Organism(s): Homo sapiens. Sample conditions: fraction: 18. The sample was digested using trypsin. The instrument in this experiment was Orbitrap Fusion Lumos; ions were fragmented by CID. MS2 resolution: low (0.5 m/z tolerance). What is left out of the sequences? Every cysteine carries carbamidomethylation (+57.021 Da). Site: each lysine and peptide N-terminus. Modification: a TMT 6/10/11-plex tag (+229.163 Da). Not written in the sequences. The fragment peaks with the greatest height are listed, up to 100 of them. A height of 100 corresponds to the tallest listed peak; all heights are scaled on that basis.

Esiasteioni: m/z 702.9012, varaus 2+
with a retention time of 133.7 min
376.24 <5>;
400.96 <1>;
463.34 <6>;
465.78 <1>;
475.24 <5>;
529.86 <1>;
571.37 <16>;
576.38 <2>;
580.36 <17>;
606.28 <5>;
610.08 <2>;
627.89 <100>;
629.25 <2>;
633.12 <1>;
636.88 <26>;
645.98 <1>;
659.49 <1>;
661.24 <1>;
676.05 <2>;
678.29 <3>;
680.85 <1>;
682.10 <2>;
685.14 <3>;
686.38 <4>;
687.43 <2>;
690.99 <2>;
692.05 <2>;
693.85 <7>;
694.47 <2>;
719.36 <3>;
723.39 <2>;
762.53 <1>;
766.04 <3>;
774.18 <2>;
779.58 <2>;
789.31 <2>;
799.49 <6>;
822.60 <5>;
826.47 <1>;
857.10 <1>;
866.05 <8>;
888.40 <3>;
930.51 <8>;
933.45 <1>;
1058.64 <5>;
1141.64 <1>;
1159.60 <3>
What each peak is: 475.24 y4, 606.28 y5 +M, 719.36 y6 +L, 686.38 b4, 799.49 b5 +L, 930.51 b6 +M, 1058.64 b7 +Q, 1159.60 b8 +T, 693.85 parent-H2O^2, 687.43 b4 isotope
Best hit: EITLLMQTLN (prob. 0.90)
Chemical formula: C59[13C]4H110N13[15N]O19S
Monoisotopic mass: 1403.7897 Da
Precursor error: -1.3 ppm
Explained intensity: 17%
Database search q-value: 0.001
Source protein: Alpha-taxilin (TXLNA, P40222)
Protein's organism: Homo sapiens
Neutral mass: 1403.788 Da
Cleavage: one end was not made by the enzyme